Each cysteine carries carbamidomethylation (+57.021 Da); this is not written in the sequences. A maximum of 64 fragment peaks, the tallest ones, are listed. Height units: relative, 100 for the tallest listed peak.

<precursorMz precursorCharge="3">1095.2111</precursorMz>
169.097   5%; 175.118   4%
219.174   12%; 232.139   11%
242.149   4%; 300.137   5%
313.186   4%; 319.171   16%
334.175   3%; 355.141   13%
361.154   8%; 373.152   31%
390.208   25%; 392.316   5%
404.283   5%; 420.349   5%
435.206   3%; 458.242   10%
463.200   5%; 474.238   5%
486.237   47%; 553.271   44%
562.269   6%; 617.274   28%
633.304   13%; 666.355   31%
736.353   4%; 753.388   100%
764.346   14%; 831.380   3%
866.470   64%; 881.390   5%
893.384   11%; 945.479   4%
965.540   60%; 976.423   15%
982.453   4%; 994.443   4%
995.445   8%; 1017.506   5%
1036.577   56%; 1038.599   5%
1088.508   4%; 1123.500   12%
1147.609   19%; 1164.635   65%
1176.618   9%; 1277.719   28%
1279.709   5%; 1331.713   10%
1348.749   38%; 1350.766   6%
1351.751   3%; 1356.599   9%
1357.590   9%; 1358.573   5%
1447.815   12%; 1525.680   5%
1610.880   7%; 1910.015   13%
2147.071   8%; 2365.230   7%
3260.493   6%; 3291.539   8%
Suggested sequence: MTQIM[+15.9949]FETFNVPAM[+15.9949]YVAIQAVLSLYASGR
ID confidence: 75%
Next best: M[+15.9949]TQIM[+15.9949]FETFNVPAMYVAIQAVLSLYASGR (25%)
The doubt is over which residue is modified.
Neutral mass: 3282.611 Da
Peak identities for the first candidate: {"internal PA": 169.097, "y1": 175.118, "y2": 232.139, "internal QI": 242.149, "internal AIQ": 313.186, "y3": 319.171, "internal YVA": 334.175, "b3": 361.154, "y4": 390.208, "internal FNVP": 458.242, "b4": 474.238, "y5": 553.271, "y6": 666.355, "y7-NH3": 736.353, "y7": 753.388, "y8": 866.470, "y9": 965.540, "y10": 1036.577, "y11-NH3": 1147.609, "y11": 1164.635, "y12": 1277.719, "y13": 1348.749, "y14": 1447.815, "y15": 1610.880}

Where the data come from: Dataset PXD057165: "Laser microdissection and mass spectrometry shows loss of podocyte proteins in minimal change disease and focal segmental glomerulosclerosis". In terms of species, the sample is from Homo sapiens. Experimental condition: material: kidney glomeruli (laser-microdissected, FFPE biopsy); clinical group: membranous nephropathy. Peptides were produced with trypsin as the protease. The instrument in this experiment was Q Exactive.